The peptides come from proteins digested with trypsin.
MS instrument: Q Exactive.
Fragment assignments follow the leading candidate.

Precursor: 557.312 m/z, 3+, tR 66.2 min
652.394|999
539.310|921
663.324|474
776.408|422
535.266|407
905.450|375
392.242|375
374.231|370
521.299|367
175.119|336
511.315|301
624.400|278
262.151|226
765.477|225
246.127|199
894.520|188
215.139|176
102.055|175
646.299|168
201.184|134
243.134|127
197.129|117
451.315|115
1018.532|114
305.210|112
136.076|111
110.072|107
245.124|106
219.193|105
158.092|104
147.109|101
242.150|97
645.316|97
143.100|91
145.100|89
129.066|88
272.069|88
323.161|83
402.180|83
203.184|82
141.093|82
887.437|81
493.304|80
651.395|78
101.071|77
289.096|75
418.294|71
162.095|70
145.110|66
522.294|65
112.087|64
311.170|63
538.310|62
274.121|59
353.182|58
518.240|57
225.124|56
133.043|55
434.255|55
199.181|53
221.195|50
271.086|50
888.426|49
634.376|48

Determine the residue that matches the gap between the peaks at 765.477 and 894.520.
The gap amounts to 129.043; the matching residue is glutamate (E) at residue mass 129.043.

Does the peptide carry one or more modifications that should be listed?
Yes. On the peptide: an iTRAQ 8-plex tag on the N-terminus and carbamidomethylation on C8.

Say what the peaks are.
101.07 imm. Q, 102.06 imm. E, 112.09 imm. R-NH3, 133.04 imm. C(cam), 158.09 y1-NH3, 175.12 y1, 215.14 int. IE-CO, 225.12 int. IE-H2O, 242.15 int. IQ, 243.13 int. IE, 245.12 y2-NH3, 246.13 int. C(cam)I-CO, 262.15 y2, 274.12 int. C(cam)I, 289.10 int. QC(cam), 305.21 whole tag, 323.16 y5-H2O²⁺, 392.24 b1, 402.18 int. IQC(cam), 511.32 a2, 518.24 y4-NH3, 521.30 b2-H2O, 535.27 y4, 539.31 b2, 624.40 a3, 634.38 b3-H2O, 645.32 y5-H2O, 646.30 y5-NH3, 652.39 b3, 663.32 y5, 765.48 b4, 776.41 y6, 887.44 y7-H2O, 888.43 y7-NH3, 894.52 b5, 905.45 y7, 1018.53 y8

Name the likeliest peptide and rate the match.
(itraq8)-SFLIEIQC(cam)ISR (99%)

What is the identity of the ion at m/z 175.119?
The peak at m/z 175.119 is the ion y1, which here means the last residue (R), charge 1+.

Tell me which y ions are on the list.
y1, y2, y4, y5, y6, y7 and y8.

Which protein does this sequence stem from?
Caveolin-1 (CAV1, Q03135), residues 136 to 146.